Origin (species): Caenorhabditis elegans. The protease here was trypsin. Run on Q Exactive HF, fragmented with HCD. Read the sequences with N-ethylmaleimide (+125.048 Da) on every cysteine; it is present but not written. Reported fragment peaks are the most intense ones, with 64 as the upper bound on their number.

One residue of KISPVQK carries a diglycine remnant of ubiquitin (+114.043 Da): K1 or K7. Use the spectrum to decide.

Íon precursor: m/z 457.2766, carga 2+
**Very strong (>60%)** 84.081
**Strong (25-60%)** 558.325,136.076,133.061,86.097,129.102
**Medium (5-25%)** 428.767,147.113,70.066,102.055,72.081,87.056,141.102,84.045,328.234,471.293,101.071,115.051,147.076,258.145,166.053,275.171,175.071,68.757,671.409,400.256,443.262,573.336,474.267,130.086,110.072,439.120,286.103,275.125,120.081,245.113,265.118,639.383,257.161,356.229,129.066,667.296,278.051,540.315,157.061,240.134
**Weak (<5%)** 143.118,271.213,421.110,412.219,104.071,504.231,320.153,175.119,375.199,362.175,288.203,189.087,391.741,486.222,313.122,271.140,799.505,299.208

The modified site is K1, giving K(gg)ISPVQK. Checked against y1 at 147.113, y4 at 471.293 and y5 at 558.325: K1 fits, no fit for K7.

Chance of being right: 99%
Peak annotations: {"147.113": "y1", "275.171": "y2", "471.293": "y4", "558.325": "y5", "671.409": "y6", "356.229": "b2", "443.262": "b3", "540.315": "b4", "639.383": "b5", "129.102": "y1-H2O", "130.086": "y1-NH3", "257.161": "y2-H2O", "258.145": "y2-NH3", "328.234": "a2", "412.219": "SPVQ internal", "70.066": "immonium P", "72.081": "immonium V", "84.045": "immonium Q-NH3", "84.081": "immonium K-NH3", "86.097": "immonium L/I", "101.071": "immonium Q"}